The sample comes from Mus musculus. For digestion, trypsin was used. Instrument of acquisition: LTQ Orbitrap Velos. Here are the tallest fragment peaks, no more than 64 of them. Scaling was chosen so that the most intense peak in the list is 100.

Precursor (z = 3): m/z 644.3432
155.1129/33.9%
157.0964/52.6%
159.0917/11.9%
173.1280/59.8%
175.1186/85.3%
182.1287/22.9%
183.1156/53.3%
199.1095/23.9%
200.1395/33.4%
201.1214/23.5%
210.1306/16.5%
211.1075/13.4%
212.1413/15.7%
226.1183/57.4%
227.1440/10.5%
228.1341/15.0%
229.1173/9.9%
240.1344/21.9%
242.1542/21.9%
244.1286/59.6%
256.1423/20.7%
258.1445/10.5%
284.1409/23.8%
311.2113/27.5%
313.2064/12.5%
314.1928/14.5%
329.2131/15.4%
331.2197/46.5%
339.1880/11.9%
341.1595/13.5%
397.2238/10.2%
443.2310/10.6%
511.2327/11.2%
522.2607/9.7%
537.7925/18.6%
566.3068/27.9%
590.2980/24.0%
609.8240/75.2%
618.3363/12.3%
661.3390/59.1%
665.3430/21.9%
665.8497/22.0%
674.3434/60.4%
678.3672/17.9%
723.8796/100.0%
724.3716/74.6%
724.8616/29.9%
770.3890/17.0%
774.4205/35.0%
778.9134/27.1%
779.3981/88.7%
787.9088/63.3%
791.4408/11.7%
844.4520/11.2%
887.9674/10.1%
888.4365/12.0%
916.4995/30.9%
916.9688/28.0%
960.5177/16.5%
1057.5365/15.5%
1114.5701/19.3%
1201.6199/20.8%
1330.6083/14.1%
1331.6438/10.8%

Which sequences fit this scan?
1. VGSIQVESGPWLAFERR (99%)

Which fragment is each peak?
157.0964,b2
159.0917,immonium W
173.1280,internal SI-CO
175.1186,y1
200.1395,internal QV-CO
201.1214,internal SI
211.1075,internal VE-H2O
226.1183,b3-H2O
228.1341,internal QV
229.1173,internal VE
240.1344,internal GSI-H2O
244.1286,b3
256.1423,internal PW-CO
258.1445,internal GSI
284.1409,internal PW
313.2064,y2-H2O
314.1928,y2-NH3
331.2197,y2
341.1595,internal GPW
397.2238,internal PWL
443.2310,y3-NH3
537.7925,y8++
566.3068,y9++
590.2980,y4-NH3
609.8240,y10++
661.3390,y5-NH3
665.3430,y11-H2O++
665.8497,y11-H2O++ M+1
674.3434,y11++
678.3672,y5
723.8796,y12++
774.4205,y6-NH3
778.9134,y13-H2O++
779.3981,y13-NH3++
787.9088,y13++
791.4408,y6
844.4520,y14++
887.9674,y15++
960.5177,y7-NH3
1114.5701,y9-NH3
1201.6199,y10-NH3

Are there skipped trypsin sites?
1: after R16.

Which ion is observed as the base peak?
m/z 723.8796 corresponds to y12++, i.e. the last 12 residues (VESGPWLAFERR), charge 2+.